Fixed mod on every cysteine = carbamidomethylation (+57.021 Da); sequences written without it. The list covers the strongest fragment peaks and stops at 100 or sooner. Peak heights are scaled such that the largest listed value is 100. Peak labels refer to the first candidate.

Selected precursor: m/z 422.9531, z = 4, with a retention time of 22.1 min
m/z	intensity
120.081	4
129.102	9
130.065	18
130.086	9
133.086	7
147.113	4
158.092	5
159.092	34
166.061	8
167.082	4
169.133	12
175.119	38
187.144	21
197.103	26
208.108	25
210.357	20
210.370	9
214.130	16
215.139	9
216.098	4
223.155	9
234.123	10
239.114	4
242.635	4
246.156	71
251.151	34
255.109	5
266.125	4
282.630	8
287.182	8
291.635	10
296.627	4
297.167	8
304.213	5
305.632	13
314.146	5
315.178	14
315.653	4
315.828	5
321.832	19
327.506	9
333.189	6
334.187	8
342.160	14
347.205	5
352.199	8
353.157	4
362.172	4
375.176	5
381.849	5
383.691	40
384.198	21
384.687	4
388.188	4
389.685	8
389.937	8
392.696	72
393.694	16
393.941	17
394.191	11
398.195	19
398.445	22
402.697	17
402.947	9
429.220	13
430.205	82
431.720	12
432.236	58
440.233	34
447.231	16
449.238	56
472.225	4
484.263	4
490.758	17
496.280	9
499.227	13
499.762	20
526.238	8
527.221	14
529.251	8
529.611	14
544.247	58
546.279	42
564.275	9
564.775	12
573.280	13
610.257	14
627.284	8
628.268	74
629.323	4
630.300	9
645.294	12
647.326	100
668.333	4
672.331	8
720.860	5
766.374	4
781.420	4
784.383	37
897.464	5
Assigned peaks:
mz,ion
175.119,y1
246.156,y2
432.236,y3
546.279,y4
647.326,y5
784.383,y6
392.696,y6(2+)
897.464,y7
449.238,y7(2+)
499.762,y8(2+)
573.280,y9(2+)
214.130,b2
315.178,b3
158.092,b3(2+)
429.220,b4
544.247,b5
381.849,b10(3+)
208.108,y3-NH3(2+)
529.251,y4-NH3
630.300,y5-NH3
315.653,y5-NH3(2+)
766.374,y6-H2O
383.691,y6-H2O(2+)
440.233,y7-H2O(2+)
490.758,y8-H2O(2+)
564.275,y9-H2O(2+)
197.103,b2-NH3
297.167,b3-H2O
526.238,b5-H2O
527.221,b5-NH3
627.284,b6-CH4SO
287.182,a3
187.144,internal TL-CO
215.139,internal TL
216.098,internal TN
223.155,internal LH-CO
239.114,internal HT
251.151,internal LH
334.187,internal TLH-H2O
352.199,internal TLH
353.157,internal HTN
362.172,internal M(+15.99)TL
159.092,Imm-W
564.775,y9-H2O(2+) M+1
Possible peptides: {"GRTNN(+0.98)M(+15.99)TLHTNWAR": 0.75, "GRTN(+0.98)NM(+15.99)TLHTNWAR": 0.20}
The fragments leave the site open.
Protein match: NAD-reducing hydrogenase HoxS subunit beta (hoxH, P22320); Species: Cupriavidus necator

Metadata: The sample analysed here came from Cupriavidus necator H16. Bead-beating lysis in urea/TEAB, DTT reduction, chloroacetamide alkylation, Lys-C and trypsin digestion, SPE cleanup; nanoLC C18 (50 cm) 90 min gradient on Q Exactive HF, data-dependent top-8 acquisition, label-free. Experimental condition: strain: H16 (DSM 428); genome: GCA_000009285.2; material: whole cells; setting: chemostat steady state; medium: minimal medium, ammonium limitation (fructose carbon source); dilution rate: 0.20 per hour. The proteins were cleaved with trypsin. Acquisition details: instrument Q Exactive HF, fragmentation HCD.